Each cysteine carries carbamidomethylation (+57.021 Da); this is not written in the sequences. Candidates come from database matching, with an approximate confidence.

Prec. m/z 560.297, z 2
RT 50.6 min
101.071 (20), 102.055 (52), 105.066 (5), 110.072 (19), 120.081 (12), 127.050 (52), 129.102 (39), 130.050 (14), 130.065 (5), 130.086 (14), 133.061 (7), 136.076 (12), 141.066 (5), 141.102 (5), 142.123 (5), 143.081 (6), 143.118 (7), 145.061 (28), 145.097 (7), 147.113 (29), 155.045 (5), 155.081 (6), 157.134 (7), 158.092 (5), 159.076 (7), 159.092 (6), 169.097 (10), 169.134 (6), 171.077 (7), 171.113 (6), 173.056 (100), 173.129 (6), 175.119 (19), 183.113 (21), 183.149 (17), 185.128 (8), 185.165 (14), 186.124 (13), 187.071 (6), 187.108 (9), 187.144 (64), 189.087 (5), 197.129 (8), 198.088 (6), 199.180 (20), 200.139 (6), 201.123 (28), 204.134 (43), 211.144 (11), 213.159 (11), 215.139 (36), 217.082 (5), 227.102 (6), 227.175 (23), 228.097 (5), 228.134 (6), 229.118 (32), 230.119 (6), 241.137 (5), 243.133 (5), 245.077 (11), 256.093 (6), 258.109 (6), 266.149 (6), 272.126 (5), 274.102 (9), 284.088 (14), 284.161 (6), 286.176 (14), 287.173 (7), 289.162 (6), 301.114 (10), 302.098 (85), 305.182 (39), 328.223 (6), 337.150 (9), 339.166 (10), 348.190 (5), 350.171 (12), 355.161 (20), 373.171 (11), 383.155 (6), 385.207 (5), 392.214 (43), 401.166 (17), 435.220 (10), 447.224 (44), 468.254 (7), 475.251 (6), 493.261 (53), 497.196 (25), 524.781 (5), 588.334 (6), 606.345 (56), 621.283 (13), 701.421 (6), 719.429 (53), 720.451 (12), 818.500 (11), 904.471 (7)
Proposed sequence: GDEVILTSTGK (near certain)
Modified residues: none
Molecular formula: C47H82N12O19
Matched intensity: 47%
Cleavages seen: 9 of 10
Species: Arabidopsis thaliana
Observed mass: 1118.579 Da
Cleavage: one end was not made by the enzyme
Interpreted peaks: 102.055 immonium E, 129.102 y1-18, 130.086 y1-17, 145.061 a2, 147.113 y1, 155.045 b2-18, 173.056 b2, 186.124 y2-18, 187.108 y2-17, 204.134 y2, 274.102 a3, 284.088 b3-18, 287.173 y3-18, 302.098 b3, 305.182 y3, 328.223 internal ILT, 373.171 a4, 383.155 b4-18, 392.214 y4, 401.166 b4, 475.251 y5-18, 493.261 y5, 588.334 y6-18, 606.345 y6, 701.421 y7-18, 719.429 y7, 818.500 y8

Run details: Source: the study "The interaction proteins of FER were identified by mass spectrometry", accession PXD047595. Material from Arabidopsis thaliana was analysed. Experimental condition: genotype: FER-GFP transgenic; treatment: FER-GFP pull-down. Digestion protease: trypsin. These are HCD spectra acquired on Q Exactive Plus.